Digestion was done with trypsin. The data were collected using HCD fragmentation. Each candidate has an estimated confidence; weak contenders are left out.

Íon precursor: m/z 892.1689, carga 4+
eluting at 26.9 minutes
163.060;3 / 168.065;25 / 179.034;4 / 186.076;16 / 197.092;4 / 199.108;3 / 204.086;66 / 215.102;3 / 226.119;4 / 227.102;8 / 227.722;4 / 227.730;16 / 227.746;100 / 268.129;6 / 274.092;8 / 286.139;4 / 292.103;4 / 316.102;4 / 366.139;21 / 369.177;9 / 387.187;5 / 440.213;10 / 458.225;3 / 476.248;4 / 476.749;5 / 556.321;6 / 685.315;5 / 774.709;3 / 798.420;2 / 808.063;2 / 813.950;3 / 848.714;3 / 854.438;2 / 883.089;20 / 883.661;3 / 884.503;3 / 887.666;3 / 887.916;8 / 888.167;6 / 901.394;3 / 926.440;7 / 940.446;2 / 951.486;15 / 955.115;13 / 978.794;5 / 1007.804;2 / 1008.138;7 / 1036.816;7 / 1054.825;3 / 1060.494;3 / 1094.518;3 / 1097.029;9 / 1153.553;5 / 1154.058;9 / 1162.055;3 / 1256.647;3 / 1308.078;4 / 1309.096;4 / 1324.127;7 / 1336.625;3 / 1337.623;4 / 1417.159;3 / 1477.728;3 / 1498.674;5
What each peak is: 197.09 -> b2-H2O, 215.10 -> b2, 226.12 -> int. PAG, 268.13 -> b3-H2O, 286.14 -> b3, 369.18 -> b4-H2O, 387.19 -> b4, 440.21 -> b5-H2O, 458.23 -> b5, 556.32 -> y6, 685.32 -> b8-H2O, 774.71 -> y22 3+, 883.09 -> y25 3+, 887.67 -> precursor-H2O 4+, 887.92 -> precursor-NH3 4+, 888.17 -> precursor-NH3 4+ 13C, 901.39 -> b10-H2O, 940.45 -> y18-NH3 2+, 955.12 -> y27 3+, 978.79 -> y28 3+, 1007.80 -> y29 3+, 1008.14 -> y29 3+ 13C, 1036.82 -> y30 3+, 1060.49 -> y31 3+, 1097.03 -> y21 2+, 1324.13 -> y25 2+
Call: [+42.0106]-ATATASSASEPEVEPQARPEAEGEEDEAKPAGVGR [fairly confident]
Modified residues: acetylation on the N-terminus
Molecular formula: C146H233N43O61
Calculated mass: 3564.6452 Da
Error: +0.4 ppm
Intensity explained: 29%
Backbone bonds with an ion: 11 of 34
Precursor neutral mass: 3564.646 Da
Stretches of unproven order: A1-T2, S9-E10, P11-V13, P15-K29, P30-R35